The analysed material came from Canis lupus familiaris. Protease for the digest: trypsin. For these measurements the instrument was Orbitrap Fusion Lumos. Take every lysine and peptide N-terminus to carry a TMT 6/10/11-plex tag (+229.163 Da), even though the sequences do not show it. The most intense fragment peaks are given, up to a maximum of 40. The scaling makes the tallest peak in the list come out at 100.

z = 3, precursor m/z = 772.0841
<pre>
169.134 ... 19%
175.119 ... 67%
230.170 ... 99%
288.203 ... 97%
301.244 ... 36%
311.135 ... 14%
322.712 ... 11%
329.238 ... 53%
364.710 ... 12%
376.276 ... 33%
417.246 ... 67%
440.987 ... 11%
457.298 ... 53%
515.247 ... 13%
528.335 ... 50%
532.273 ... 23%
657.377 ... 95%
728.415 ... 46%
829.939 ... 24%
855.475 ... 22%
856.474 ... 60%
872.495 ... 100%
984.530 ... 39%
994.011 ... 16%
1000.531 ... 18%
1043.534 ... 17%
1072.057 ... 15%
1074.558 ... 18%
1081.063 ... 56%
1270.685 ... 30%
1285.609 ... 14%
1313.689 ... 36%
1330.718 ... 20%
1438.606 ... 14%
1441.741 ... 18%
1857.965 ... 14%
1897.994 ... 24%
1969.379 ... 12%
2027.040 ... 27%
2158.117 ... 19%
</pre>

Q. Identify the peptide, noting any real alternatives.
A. VQAEAQQPVFDALRDELR, probability 99%

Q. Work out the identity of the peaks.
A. 175.119 y1, 288.203 y2, 417.246 y3, 532.273 y4, 872.495 y7, 1330.718 y11, 329.238 b1, 457.298 b2, 528.335 b3, 657.377 b4, 728.415 b5, 856.474 b6, 984.530 b7, 1897.994 b15, 2027.040 b16, 515.247 y4-17, 855.475 y7-17, 1313.689 y11-17, 1441.741 y12-17, 301.244 a1, 230.170 intact tag

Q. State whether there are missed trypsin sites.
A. Total missed: 1 (after R14).